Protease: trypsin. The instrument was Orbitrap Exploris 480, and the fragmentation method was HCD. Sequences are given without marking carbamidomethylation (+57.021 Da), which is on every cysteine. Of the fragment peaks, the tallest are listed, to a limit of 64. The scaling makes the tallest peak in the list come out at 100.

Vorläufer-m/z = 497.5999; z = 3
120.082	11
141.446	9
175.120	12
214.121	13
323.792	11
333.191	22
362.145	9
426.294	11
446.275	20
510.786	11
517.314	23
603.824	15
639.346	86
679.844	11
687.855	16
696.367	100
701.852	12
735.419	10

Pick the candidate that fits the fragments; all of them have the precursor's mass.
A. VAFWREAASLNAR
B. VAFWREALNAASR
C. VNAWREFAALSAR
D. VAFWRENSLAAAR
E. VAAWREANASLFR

VNAWREFAALSAR, labeled C. How many b and y ions does each candidate match? 2 for A, 3 for B, 10 for C, 2 for D and 2 for E.

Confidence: high
Peak identities: 120.082 (imm F), 175.120 (y1+), 214.121 (b2+), 333.191 (y3+), 446.275 (y4+), 510.786 (y9++), 517.314 (y5+), 603.824 (y10++), 639.346 (y11++), 687.855 (y12-NH3++), 696.367 (y12++), 735.419 (y7+)